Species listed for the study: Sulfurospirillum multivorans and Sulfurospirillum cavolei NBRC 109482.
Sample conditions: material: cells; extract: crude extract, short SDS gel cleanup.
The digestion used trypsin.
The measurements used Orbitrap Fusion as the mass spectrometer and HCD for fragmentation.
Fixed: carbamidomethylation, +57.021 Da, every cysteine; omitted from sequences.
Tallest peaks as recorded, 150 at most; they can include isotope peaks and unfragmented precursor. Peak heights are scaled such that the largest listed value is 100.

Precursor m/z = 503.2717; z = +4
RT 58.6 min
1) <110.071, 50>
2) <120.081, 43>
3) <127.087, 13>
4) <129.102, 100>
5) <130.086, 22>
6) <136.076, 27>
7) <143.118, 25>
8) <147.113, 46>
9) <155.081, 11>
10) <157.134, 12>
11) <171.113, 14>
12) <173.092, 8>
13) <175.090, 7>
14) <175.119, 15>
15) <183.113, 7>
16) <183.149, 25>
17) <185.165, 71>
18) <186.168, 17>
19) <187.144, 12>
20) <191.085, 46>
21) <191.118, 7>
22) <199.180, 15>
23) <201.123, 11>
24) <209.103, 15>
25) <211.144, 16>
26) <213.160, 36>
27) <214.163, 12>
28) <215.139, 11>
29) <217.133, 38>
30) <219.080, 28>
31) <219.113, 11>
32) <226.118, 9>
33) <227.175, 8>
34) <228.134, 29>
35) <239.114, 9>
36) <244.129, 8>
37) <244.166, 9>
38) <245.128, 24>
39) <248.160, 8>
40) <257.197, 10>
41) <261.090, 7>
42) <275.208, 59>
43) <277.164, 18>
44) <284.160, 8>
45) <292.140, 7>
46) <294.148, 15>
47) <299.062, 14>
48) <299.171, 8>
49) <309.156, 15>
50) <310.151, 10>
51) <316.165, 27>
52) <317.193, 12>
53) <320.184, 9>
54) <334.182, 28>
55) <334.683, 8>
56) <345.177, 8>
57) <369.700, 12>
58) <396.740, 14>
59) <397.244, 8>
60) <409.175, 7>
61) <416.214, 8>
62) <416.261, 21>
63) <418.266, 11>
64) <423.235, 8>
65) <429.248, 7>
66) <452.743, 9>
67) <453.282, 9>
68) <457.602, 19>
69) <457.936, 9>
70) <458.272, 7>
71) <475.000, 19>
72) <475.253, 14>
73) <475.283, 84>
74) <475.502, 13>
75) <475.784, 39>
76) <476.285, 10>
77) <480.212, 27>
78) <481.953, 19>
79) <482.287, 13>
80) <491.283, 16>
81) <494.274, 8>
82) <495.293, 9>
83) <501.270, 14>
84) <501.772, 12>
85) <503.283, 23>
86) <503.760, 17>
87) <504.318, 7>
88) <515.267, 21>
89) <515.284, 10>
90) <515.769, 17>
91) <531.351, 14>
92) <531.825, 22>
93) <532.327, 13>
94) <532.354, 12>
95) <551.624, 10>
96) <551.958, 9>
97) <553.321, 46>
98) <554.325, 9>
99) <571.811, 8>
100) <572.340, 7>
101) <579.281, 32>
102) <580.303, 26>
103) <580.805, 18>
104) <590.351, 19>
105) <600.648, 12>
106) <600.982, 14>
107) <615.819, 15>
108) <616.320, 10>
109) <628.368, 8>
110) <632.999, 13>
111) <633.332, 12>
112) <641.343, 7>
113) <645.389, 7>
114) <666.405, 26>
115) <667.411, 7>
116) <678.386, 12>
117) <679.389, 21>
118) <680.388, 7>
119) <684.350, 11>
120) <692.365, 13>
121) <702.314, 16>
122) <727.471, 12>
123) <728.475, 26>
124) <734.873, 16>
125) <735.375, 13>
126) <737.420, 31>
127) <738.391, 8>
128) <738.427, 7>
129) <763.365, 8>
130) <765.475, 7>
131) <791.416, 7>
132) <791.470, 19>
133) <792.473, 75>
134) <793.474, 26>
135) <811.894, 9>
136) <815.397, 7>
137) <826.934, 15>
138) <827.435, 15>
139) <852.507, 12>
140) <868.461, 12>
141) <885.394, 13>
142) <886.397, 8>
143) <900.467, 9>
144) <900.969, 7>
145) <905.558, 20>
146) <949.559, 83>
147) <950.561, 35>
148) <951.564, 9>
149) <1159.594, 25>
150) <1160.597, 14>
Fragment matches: y1 = 147.11; y2 = 275.21; y4 = 491.28; y5 = 590.35; y6 = 737.42; y7 = 868.46; y10 = 1159.59; y10(2+) = 580.30; y11(2+) = 615.82; y12(2+) = 684.35; y13(2+) = 734.87; y14(2+) = 791.42; y15(2+) = 826.93; y15(3+) = 551.62; y16(2+) = 900.47; y16(3+) = 600.65; y17(3+) = 633.00; y17(4+) = 475.00; b2 = 211.14; b4 = 429.25; b11(2+) = 571.81; y1-18 = 129.10; y1-17 = 130.09; y2-18 = 257.20; y5-18 = 572.34; b10-18(2+) = 494.27; a2 = 183.15; internal-APG = 226.12; internal-PGH = 292.14; internal-THA = 310.15; internal-PFA = 316.17; internal-TDK = 345.18; internal-AITH = 423.24; immonium H = 110.07; immonium F = 120.08; y17(4+) isotope = 475.25; y17(4+) 2nd isotope = 475.50; y15(3+) isotope = 551.96; y10(2+) isotope = 580.81; y16(3+) isotope = 600.98; y11(2+) isotope = 616.32; y17(3+) isotope = 633.33; y13(2+) isotope = 735.38; y6 isotope = 738.43; y15(2+) isotope = 827.44; y16(2+) isotope = 900.97; y10 isotope = 1160.60
Call: LPFAITHAPGHMFVTDKK - 99%
Formula: C94H144N24O23S; Calculated monoisotopic mass: 2009.0557 Da; Mass error: +1.0 ppm; Explained intensity: 33%; Bond coverage: 14 of 17; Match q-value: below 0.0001; Protein's organism: Sulfurospirillum multivorans; Order not shown by the fragments: P9-H11, T15-D16